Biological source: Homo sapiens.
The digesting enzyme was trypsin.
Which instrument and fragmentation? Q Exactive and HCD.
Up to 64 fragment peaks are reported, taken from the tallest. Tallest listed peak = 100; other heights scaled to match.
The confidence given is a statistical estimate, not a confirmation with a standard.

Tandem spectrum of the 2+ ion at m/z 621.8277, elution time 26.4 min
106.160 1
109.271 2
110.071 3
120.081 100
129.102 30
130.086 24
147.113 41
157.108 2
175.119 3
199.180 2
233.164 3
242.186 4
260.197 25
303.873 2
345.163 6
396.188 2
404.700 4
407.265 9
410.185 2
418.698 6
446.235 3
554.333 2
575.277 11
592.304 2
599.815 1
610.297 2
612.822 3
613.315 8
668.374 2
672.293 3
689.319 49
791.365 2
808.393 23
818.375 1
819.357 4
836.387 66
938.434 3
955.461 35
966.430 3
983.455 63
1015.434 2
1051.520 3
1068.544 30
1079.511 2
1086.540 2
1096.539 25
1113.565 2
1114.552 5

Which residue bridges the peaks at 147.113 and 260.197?
The observed gap, 113.084, agrees with the residue mass of leucine or isoleucine (L/I), 113.084.

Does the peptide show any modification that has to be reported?
No modification to report.

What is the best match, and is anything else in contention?
#1 RSTTENFFLK	0.99

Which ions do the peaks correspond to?
120.08 imm. F; 836.39 b7; 983.46 b8; 689.32 b6; 147.11 y1; 955.46 a8; 129.10 y1-H2O; 1068.54 a9; 260.20 y2; 1096.54 b9; 130.09 y1-NH3; 808.39 a7; 575.28 b5; 407.27 y3; 613.32 parent-NH3²⁺; 418.70 b7²⁺; 345.16 b6²⁺; 242.19 y2-H2O; 819.36 b7-NH3; 966.43 b8-NH3; 672.29 b6-NH3; 612.82 parent-H2O²⁺; 446.24 b4; 1086.54 y9; 1079.51 b9-NH3; 668.37 y5; 410.19 b7-NH3²⁺; 554.33 y4; 818.38 b7-H2O

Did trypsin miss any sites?
1 (after R1).